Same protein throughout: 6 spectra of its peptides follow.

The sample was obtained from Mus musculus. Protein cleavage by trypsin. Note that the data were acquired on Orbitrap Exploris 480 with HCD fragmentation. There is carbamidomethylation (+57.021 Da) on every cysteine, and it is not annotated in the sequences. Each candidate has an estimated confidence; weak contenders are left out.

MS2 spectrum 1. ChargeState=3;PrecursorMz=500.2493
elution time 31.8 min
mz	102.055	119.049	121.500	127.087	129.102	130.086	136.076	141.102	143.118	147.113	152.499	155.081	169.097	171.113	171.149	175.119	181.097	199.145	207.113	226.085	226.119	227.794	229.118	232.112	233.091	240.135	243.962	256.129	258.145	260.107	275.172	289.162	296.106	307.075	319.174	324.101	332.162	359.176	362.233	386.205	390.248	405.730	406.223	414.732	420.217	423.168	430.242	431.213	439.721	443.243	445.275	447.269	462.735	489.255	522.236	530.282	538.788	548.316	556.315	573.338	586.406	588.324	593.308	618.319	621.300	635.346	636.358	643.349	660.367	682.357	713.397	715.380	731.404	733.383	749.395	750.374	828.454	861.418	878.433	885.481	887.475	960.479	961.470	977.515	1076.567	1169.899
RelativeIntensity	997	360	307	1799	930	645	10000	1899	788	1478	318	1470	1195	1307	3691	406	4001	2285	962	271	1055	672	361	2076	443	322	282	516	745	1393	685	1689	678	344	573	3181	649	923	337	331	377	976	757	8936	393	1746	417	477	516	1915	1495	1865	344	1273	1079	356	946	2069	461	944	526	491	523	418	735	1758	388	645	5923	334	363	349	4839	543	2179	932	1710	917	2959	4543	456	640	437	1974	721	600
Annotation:
* 147.113 = y1
* 390.248 = y3
* 447.269 = y4
* 548.316 = y5
* 635.346 = y6
* 749.395 = y7
* 878.433 = y8
* 439.721 = y8 2+
* 489.255 = y9 2+
* 1076.567 = y10
* 538.788 = y10 2+
* 588.324 = y11 2+
* 324.101 = b2
* 423.168 = b3
* 522.236 = b4
* 621.300 = b5
* 129.102 = y1-H2O
* 130.086 = y1-NH3
* 430.242 = y4-NH3
* 618.319 = y6-NH3
* 431.213 = y8-NH3 2+
* 960.479 = y9-NH3
* 530.282 = y10-NH3 2+
* 296.106 = a2
* 593.308 = a5
* 359.176 = int(CVV)
* 102.055 = Imm-E
* 136.076 = Imm-Y
Proposed sequence: YCVVVENSTGSRK (99%)
Likely interfering peptide: IGPASQGLQK, charge 2, m/z 499.79; its peaks: b2 171.113, y2 275.172, y4 445.275, y5 573.338, y6 660.367, y7 731.404, y8 828.454, y9 885.481

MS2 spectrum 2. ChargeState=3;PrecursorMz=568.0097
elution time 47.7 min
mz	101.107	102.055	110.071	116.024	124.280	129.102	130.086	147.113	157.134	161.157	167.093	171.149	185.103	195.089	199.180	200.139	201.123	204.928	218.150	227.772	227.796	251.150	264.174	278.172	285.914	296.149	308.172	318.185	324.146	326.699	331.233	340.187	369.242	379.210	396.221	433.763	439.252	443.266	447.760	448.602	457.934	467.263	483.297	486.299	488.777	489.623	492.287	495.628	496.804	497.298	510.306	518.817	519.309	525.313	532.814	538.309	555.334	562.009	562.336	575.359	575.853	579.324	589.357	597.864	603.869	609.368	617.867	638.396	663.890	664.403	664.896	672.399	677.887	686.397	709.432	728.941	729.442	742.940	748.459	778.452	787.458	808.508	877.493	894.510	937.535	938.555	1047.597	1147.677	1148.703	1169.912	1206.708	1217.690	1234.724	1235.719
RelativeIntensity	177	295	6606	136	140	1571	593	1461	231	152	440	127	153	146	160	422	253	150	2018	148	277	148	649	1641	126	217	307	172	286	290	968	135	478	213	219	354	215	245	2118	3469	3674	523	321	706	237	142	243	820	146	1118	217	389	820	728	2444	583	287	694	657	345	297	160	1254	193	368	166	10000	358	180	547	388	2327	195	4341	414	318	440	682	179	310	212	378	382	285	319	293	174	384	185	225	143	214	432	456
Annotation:
* 147.113 = y1
* 218.150 = y2
* 331.233 = y3
* 525.313 = y5
* 638.396 = y6
* 709.432 = y7
* 808.508 = y8
* 937.535 = y9
* 1147.677 = y11
* 555.334 = b4
* 278.172 = b4 2+
* 326.699 = b5 2+
* 894.510 = b7
* 447.760 = b7 2+
* 497.298 = b8 2+
* 532.814 = b9 2+
* 589.357 = b10 2+
* 1234.724 = b11
* 617.867 = b11 2+
* 686.397 = b12 2+
* 742.940 = b13 2+
* 778.452 = b14 2+
* 129.102 = y1-H2O
* 130.086 = y1-NH3
* 200.139 = y2-H2O
* 201.123 = y2-NH3
* 538.309 = b4-NH3
* 318.185 = b5-NH3 2+
* 748.459 = b6-NH3
* 877.493 = b7-NH3
* 439.252 = b7-NH3 2+
* 488.777 = b8-NH3 2+
* 1047.597 = b9-NH3
* 1217.690 = b11-NH3
* 677.887 = b12-NH3 2+
* 562.009 = p-H2O 3+
* 562.336 = p-NH3 3+
* 167.093 = int(GH-CO)
* 195.089 = int(GH)
* 251.150 = int(HL)
* 308.172 = int(LGH)
* 340.187 = int(IEP)
* 379.210 = int(ALGH)
* 101.107 = Imm-K
* 102.055 = Imm-E
* 110.071 = Imm-H
* 1235.719 = b11 isotope
Proposed sequence: RRIEPLEVALGHLAK (99%)

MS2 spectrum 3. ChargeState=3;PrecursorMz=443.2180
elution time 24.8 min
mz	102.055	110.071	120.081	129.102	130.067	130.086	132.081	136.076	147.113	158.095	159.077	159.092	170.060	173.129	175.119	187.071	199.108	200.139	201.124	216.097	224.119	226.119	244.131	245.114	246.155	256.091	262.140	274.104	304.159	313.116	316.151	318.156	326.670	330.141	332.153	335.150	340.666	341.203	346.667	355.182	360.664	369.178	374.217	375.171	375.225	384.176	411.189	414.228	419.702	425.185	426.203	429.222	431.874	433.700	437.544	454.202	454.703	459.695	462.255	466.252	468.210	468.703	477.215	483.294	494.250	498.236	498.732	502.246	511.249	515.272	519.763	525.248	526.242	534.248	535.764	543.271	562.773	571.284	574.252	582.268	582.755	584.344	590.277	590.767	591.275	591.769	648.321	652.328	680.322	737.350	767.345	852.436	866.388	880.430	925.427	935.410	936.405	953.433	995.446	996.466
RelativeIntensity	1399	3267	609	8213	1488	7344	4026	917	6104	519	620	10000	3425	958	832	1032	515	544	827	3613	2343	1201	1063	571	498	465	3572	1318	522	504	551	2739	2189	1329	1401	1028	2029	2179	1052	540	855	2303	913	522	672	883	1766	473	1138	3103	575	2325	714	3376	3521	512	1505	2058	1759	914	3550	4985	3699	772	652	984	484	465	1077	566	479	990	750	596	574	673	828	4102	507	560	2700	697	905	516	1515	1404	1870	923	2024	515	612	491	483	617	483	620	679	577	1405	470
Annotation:
* 147.113 = y1
* 262.140 = y2
* 375.225 = y3
* 462.255 = y4
* 648.321 = y6
* 535.764 = y9 2+
* 571.284 = y10 2+
* 414.228 = b3
* 543.271 = b4
* 680.322 = b5
* 340.666 = b5 2+
* 737.350 = b6
* 369.178 = b6 2+
* 866.388 = b7
* 433.700 = b7 2+
* 953.433 = b8
* 477.215 = b8 2+
* 591.275 = b10 2+
* 129.102 = y1-H2O
* 130.086 = y1-NH3
* 244.131 = y2-H2O
* 245.114 = y2-NH3
* 316.151 = y6-NH3 2+
* 562.773 = y10-NH3 2+
* 525.248 = b4-H2O
* 526.242 = b4-NH3
* 332.153 = b5-NH3 2+
* 360.664 = b6-NH3 2+
* 425.185 = b7-NH3 2+
* 935.410 = b8-H2O
* 936.405 = b8-NH3
* 468.210 = b8-H2O 2+
* 468.703 = b8-NH3 2+
* 582.268 = b10-H2O 2+
* 582.755 = b10-NH3 2+
* 515.272 = a4
* 652.328 = a5
* 925.427 = a8
* 437.544 = p-NH3 3+
* 159.077 = int(GE-CO)
* 173.129 = int(SL-CO)
* 187.071 = int(GE)
* 201.124 = int(SL)
* 256.091 = int(GES-H2O)
* 274.104 = int(GES)
* 494.250 = int(AREH)
* 102.055 = Imm-E
* 110.071 = Imm-H
* 159.092 = Imm-W
Proposed sequence: WAREHGESLDK (99%)

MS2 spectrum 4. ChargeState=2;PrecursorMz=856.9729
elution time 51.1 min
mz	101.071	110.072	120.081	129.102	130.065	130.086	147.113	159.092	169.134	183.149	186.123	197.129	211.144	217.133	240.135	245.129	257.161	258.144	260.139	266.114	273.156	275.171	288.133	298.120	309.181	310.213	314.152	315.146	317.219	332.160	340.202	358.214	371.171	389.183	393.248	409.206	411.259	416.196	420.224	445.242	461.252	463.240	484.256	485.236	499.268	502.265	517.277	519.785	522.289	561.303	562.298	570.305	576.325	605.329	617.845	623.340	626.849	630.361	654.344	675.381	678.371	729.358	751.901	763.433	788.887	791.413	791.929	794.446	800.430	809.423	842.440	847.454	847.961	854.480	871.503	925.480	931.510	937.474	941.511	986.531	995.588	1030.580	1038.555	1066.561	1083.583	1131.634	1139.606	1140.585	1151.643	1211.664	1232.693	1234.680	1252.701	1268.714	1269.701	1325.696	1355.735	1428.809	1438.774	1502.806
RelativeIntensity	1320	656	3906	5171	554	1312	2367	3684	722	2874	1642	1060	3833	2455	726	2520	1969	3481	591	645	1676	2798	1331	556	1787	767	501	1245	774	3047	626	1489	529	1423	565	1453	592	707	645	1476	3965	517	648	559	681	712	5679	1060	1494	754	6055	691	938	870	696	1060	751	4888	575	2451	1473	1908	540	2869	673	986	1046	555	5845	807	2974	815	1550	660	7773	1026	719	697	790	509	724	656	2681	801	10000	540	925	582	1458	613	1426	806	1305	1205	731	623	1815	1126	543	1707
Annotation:
* 147.113 = y1
* 275.171 = y2
* 461.252 = y3
* 562.298 = y4
* 675.381 = y5
* 871.503 = y7
* 986.531 = y8
* 1083.583 = y9
* 1211.664 = y10
* 1268.714 = y11
* 1355.735 = y12
* 678.371 = y12 2+
* 1502.806 = y13
* 751.901 = y13 2+
* 800.430 = y14 2+
* 211.144 = b2
* 358.214 = b3
* 445.242 = b4
* 502.265 = b5
* 630.361 = b6
* 842.440 = b8
* 1038.555 = b10
* 519.785 = b10 2+
* 1151.643 = b11
* 576.325 = b11 2+
* 1252.701 = b12
* 626.849 = b12 2+
* 1438.774 = b13
* 129.102 = y1-H2O
* 130.086 = y1-NH3
* 257.161 = y2-H2O
* 258.144 = y2-NH3
* 854.480 = y7-NH3
* 1066.561 = y9-NH3
* 340.202 = b3-H2O
* 484.256 = b5-H2O
* 1234.680 = b12-H2O
* 617.845 = b12-H2O 2+
* 183.149 = a2
* 847.961 = p-H2O 2+
* 169.134 = int(PV-CO)
* 186.123 = int(GK)
* 197.129 = int(PV)
* 217.133 = int(PF-CO)
* 245.129 = int(PF)
* 260.139 = int(TW-CO)
* 273.156 = int(SGK)
* 288.133 = int(TW)
* 310.213 = int(PVI)
* 314.152 = int(PFS-H2O)
* 315.146 = int(WQ)
* 332.160 = int(PFS)
* 389.183 = int(PFSG)
* 409.206 = int(PDPV)
* 411.259 = int(PVIT)
* 416.196 = int(TWQ)
* 420.224 = int(FSGK)
* 517.277 = int(PFSGK)
* 522.289 = int(PDPVI)
* 623.340 = int(PDPVIT)
* 101.071 = Imm-Q
* 120.081 = Imm-F
* 159.092 = Imm-W
Proposed sequence: IPFSGKPDPVITWQK (99%)

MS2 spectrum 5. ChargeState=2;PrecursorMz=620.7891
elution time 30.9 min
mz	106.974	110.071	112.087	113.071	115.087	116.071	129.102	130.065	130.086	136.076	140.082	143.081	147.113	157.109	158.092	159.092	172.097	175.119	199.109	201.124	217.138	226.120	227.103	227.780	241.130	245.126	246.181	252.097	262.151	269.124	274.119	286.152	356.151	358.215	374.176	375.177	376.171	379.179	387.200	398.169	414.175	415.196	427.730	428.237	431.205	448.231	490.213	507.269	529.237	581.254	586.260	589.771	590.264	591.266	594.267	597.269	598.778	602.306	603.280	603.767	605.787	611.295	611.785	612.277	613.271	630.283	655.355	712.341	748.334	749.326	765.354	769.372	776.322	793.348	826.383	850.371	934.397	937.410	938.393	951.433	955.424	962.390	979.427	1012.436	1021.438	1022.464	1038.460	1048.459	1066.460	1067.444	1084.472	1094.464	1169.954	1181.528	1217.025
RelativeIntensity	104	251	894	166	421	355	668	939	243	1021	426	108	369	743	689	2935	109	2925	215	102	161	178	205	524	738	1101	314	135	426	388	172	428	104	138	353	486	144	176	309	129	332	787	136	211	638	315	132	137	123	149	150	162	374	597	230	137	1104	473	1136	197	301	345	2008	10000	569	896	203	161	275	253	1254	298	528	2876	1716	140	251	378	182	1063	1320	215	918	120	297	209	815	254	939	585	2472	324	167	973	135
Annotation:
* 175.119 = y1
* 262.151 = y2
* 448.231 = y3
* 611.295 = y4
* 712.341 = y5
* 769.372 = y6
* 826.383 = y7
* 955.424 = y8
* 1084.472 = y9
* 286.152 = b2
* 415.196 = b3
* 529.237 = b5
* 630.283 = b6
* 793.348 = b7
* 979.427 = b8
* 490.213 = b8 2+
* 1066.460 = b9
* 157.109 = y1-H2O
* 158.092 = y1-NH3
* 245.126 = y2-NH3
* 431.205 = y3-NH3
* 594.267 = y4-NH3
* 937.410 = y8-H2O
* 938.393 = y8-NH3
* 1067.444 = y9-NH3
* 269.124 = b2-NH3
* 398.169 = b3-NH3
* 776.322 = b7-NH3
* 1048.459 = b9-H2O
* 387.200 = a3
* 765.354 = a7
* 951.433 = a8
* 1038.460 = a9
* 611.785 = p-H2O 2+
* 612.277 = p-NH3 2+
* 274.119 = int(WS)
* 112.087 = Imm-R-NH3
* 136.076 = Imm-Y
* 159.092 = Imm-W
Proposed sequence: REEGGTYWSR (99%)

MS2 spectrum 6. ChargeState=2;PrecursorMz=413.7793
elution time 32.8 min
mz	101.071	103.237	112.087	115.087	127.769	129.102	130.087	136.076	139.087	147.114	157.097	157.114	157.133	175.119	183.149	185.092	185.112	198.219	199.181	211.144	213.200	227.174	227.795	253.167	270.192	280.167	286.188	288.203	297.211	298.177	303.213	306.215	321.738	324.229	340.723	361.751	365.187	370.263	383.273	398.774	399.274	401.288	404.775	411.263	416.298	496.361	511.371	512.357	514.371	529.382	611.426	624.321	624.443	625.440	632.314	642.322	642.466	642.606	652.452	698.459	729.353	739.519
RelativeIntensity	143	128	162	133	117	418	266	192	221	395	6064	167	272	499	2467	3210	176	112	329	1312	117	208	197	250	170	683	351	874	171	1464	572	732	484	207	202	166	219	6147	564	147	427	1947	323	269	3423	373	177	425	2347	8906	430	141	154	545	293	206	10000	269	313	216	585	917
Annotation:
* 147.114 = y1
* 303.213 = y2
* 416.298 = y3
* 529.382 = y4
* 642.466 = y5
* 321.738 = y5 2+
* 739.519 = y6
* 370.263 = y6 2+
* 185.092 = b2
* 298.177 = b3
* 411.263 = b4
* 340.723 = b6 2+
* 129.102 = y1-H2O
* 130.087 = y1-NH3
* 286.188 = y2-NH3
* 399.274 = y3-NH3
* 511.371 = y4-H2O
* 512.357 = y4-NH3
* 625.440 = y5-NH3
* 361.751 = y6-NH3 2+
* 280.167 = b3-H2O
* 157.097 = a2
* 404.775 = p-H2O 2+
* 183.149 = int(PL-CO)
* 199.181 = int(LL-CO)
* 211.144 = int(PL)
* 227.174 = int(LL)
* 270.192 = int(IR)
* 324.229 = int(PLL)
* 496.361 = int(LLIR)
* 112.087 = Imm-R-NH3
Proposed sequence: SPLLIRK (99%)

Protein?
Titin (Ttn, A2ASS6).